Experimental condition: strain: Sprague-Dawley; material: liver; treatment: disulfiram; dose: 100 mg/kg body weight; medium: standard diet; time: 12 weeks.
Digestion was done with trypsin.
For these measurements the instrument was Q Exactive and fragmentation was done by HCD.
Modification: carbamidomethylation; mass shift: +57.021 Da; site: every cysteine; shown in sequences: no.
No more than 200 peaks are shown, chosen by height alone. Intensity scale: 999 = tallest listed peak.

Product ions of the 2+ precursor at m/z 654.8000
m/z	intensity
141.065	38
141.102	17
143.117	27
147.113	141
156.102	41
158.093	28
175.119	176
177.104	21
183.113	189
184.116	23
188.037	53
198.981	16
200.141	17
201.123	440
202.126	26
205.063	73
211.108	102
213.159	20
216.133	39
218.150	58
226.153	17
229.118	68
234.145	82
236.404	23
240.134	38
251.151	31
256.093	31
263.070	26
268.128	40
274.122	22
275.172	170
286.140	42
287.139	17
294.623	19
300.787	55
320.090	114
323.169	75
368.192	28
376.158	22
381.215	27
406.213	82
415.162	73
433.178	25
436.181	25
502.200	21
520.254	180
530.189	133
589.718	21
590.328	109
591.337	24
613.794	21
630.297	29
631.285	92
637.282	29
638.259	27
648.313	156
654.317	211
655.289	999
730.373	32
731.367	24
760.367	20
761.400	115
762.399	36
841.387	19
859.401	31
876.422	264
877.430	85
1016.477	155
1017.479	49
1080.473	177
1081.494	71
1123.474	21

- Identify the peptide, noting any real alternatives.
  EVGM(ox)DLQNMGAK
P(correct): 99%

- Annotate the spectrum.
  - y1, 147.11
- y2-H2O, 200.14
- a2, 201.12
- a2+i, 202.13
- int. GM(ox), 205.06
- b2-H2O, 211.11
- y2, 218.15
- b2, 229.12
- int. M(ox)D, 263.07
- b3-H2O, 268.13
- y3, 275.17
- b3, 286.14
- int. GM(ox)D, 320.09
- y4, 406.21
- b4-H2O, 415.16
- b4, 433.18
- y5, 520.25
- b5-H2O, 530.19
- y6-NH3, 631.29
- y6, 648.31
- y7, 761.40
- y7+i, 762.40
- y8-NH3, 859.40
- y8, 876.42
- y8+i, 877.43
- y10-CH4SO, 1016.48
- y10-CH4SO+i, 1017.48
- y10, 1080.47

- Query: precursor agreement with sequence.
  The calculated value is m/z 654.7998, and the resulting error is +0.4 ppm.

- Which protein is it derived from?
  Hydroxyacid-oxoacid transhydrogenase, mitochondrial (Adhfe1, Q4QQW3), residues 63 to 74.